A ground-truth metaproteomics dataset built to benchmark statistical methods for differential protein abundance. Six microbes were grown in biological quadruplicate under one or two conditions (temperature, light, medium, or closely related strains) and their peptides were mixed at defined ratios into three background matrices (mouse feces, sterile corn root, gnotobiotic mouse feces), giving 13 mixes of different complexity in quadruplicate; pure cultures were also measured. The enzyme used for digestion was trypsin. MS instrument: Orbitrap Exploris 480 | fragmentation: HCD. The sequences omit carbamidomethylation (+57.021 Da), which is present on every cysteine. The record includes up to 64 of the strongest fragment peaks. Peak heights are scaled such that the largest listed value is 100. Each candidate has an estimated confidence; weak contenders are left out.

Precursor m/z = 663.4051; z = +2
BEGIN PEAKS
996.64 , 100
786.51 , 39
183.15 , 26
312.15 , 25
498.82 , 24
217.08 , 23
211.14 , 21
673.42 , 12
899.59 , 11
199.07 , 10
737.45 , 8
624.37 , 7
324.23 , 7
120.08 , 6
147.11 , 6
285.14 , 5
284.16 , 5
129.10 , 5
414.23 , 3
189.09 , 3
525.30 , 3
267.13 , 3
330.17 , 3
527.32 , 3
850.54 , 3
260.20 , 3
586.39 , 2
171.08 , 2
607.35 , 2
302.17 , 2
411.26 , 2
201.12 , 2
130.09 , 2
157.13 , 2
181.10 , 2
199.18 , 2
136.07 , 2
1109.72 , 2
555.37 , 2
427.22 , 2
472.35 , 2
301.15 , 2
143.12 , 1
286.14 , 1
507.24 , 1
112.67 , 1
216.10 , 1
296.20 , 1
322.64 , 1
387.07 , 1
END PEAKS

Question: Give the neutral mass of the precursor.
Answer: First m/z − 1.00728, then × 2: 1324.796 Da.

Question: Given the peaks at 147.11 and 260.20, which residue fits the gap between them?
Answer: Measured gap 113.09 versus residue mass 113.08: a match to leucine or isoleucine (L/I).

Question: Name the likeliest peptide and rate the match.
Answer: N[+0.9840]TIPILSNVLLK, almost certain

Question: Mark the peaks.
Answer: 129.10 is y1-H2O | 130.09 is y1-NH3 | 147.11 is y1 | 183.15 is int. IP-CO | 189.09 is a2 | 199.07 is b2-H2O | 201.12 is int. LS | 211.14 is int. IP | 217.08 is b2 | 260.20 is y2 | 301.15 is int. SNV | 302.17 is a3 | 312.15 is b3-H2O | 324.23 is int. IPI | 330.17 is b3 | 414.23 is int. LSNV | 427.22 is b4 | 472.35 is y4 | 498.82 is y9++ | 525.30 is int. PILSN | 555.37 is y10++ | 586.39 is y5 | 624.37 is int. PILSNV | 673.42 is y6 | 786.51 is y7 | 899.59 is y8 | 996.64 is y9 | 1109.72 is y10

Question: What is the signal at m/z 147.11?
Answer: m/z 147.11 is y1: the last residue (K), charge 1+.

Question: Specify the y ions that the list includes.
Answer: y1, y2, y4, y5, y6, y7, y8, y9 and y10.